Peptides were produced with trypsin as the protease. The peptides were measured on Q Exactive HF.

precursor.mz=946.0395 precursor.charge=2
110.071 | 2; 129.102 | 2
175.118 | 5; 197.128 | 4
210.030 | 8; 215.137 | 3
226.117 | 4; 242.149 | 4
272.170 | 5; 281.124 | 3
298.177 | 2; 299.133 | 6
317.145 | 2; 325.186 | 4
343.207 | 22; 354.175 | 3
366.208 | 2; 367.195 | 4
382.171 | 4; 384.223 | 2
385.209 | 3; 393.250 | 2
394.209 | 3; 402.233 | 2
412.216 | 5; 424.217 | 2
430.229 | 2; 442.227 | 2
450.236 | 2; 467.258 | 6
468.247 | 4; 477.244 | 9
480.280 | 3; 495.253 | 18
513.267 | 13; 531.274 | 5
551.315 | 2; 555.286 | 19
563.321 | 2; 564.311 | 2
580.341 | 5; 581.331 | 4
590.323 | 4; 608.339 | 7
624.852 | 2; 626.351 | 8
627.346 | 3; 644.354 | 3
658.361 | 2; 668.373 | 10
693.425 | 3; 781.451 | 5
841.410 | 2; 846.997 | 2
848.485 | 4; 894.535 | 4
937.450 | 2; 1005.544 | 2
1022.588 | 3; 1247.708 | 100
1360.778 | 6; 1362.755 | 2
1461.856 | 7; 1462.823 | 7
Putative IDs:
1. AGSTLTIPQQLILPDAPR (0.99)
Calculated monoisotopic mass: 1890.0575 Da
Explained intensity: 67%
Backbone bonds with an ion: 12 of 17
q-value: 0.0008
Interpreted peaks: 175.118 y1, 272.170 y2, 343.207 y3, 555.286 y5, 668.373 y6, 781.451 y7, 894.535 y8, 1022.588 y9, 1247.708 y11, 1360.778 y12, 1461.856 y13, 317.145 b4, 430.229 b5, 531.274 b6, 644.354 b7, 299.133 b4-H2O, 412.216 b5-H2O, 513.267 b6-H2O, 626.351 b7-H2O, 402.233 a5, 197.128 internal TL-H2O, 215.137 internal TL, 226.117 internal PQ, 242.149 internal QL, 354.175 internal PQQ, 467.258 internal IPQQ, 580.341 internal PQQLI, 693.425 internal PQQLIL